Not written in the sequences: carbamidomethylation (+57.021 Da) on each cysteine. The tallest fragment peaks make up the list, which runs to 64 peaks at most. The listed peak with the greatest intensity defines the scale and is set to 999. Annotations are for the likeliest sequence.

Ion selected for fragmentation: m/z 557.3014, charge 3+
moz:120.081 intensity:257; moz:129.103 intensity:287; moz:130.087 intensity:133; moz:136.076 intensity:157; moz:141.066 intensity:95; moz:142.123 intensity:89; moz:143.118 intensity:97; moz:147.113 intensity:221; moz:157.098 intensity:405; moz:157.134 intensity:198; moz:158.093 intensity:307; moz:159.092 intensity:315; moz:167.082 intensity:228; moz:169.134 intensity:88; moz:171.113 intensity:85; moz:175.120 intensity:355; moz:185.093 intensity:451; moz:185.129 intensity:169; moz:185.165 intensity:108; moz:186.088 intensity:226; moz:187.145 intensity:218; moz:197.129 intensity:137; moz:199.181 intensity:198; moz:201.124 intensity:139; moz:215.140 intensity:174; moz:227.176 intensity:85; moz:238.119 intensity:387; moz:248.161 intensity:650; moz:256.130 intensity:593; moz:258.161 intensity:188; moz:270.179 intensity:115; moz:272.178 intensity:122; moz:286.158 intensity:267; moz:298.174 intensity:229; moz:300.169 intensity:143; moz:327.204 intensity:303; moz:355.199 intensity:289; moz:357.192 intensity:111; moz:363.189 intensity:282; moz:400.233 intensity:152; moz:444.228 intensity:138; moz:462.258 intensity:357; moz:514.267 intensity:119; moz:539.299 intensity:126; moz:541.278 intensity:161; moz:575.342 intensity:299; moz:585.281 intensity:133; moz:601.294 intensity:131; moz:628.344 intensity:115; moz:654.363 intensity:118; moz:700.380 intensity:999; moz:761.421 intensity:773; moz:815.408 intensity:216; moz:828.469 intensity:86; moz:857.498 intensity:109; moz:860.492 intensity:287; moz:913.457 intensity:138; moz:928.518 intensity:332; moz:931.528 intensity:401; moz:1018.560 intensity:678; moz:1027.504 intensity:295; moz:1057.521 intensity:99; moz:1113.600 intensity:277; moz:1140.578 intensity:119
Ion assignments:
m/z 147.113: y1 +K
m/z 585.281: y4 +WHD
m/z 913.457: y7 +SLQ
m/z 1027.504: y8 +N
m/z 1140.578: y9 +I
m/z 215.140: b2 +IT
m/z 129.103: y1-H2O
m/z 130.087: y1-NH3
m/z 197.129: b2-H2O
m/z 298.174: b3-H2O
m/z 187.145: a2
m/z 159.092: immonium W
Call: ITTTLINSLQWHDK
Conf.: 90%
Monoisotopic mass: 1668.8835 Da
Error: -0.7 ppm
Intensity explained: 15%
Cleavages seen: 6 of 13
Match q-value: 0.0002
Precursor neutral mass: 1668.882 Da
Residues whose order the peaks leave open: I1-T2, T3-L5, S8-Q10, W11-D13

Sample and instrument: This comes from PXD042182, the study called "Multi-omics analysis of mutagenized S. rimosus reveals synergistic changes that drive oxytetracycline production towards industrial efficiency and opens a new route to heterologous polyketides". The sample under study is from Streptomyces rimosus subsp. rimosus. Conditions of this sample: material: cells. Cleavage enzyme: trypsin. The peptides were measured on Q Exactive HF. The software merged each recognised isotope cluster into one peak at charge 1.